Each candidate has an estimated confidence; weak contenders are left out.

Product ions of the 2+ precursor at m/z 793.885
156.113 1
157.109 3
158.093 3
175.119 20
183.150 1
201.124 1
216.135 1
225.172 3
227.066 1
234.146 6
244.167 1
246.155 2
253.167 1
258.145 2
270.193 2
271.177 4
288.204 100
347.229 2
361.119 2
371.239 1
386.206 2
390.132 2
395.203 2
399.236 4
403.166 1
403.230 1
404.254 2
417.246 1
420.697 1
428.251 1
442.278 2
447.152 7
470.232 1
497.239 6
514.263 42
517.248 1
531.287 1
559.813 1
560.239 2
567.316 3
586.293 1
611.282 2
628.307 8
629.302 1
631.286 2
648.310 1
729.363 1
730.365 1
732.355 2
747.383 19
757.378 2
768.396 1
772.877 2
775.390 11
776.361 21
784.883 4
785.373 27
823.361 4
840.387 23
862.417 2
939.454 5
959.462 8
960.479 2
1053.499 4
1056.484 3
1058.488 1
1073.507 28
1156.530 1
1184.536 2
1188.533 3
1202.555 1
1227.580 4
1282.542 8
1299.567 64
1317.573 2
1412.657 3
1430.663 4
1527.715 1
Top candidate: RIEDNPDVNMDLR
Confidence: 99%
Modifications: none
Chemical formula: C64H107N21O24S
Monoisotopic mass: 1585.7519 Da
Bonds covered: 12 of 12
Source protein: Uncharacterized protein (A0A8R1WMI8)
Location: 58-70
Organism: Bombyx mori
Measured neutral mass: 1585.755 Da
Order not fixed by the main ion series: none
Ion assignments: 157.109 is y1-H2O, 158.093 is y1-NH3, 175.119 is y1, 253.167 is b2-NH3, 270.193 is b2, 271.177 is y2-NH3, 288.204 is y2, 361.119 is int(NMD), 371.239 is a3, 386.206 is y3-NH3, 399.236 is b3, 403.230 is y3, 420.697 is b7^2, 470.232 is b8^2, 497.239 is b4-NH3, 514.263 is b4, 517.248 is y4-NH3, 611.282 is b5-NH3, 628.307 is b5, 631.286 is y5-NH3, 648.310 is y5, 747.383 is y6, 784.883 is prec-H2O^2, 785.373 is prec-NH3^2, 823.361 is b7-NH3, 840.387 is b7, 862.417 is y7, 939.454 is b8, 959.462 is y8, 1053.499 is b9, 1056.484 is y9-NH3, 1073.507 is y9, 1184.536 is b10, 1188.533 is y10, 1282.542 is b11-NH3, 1299.567 is b11, 1317.573 is y11, 1412.657 is b12, 1430.663 is y12

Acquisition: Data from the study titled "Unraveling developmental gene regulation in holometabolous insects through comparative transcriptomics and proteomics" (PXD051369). Organism(s): Bombyx mori. Experimental condition: material: whole animal; time: pupa, day 3 post-pupation; stage: pupa. Digestion of the proteins employed trypsin. Acquisition details: instrument Orbitrap Exploris 480, fragmentation HCD.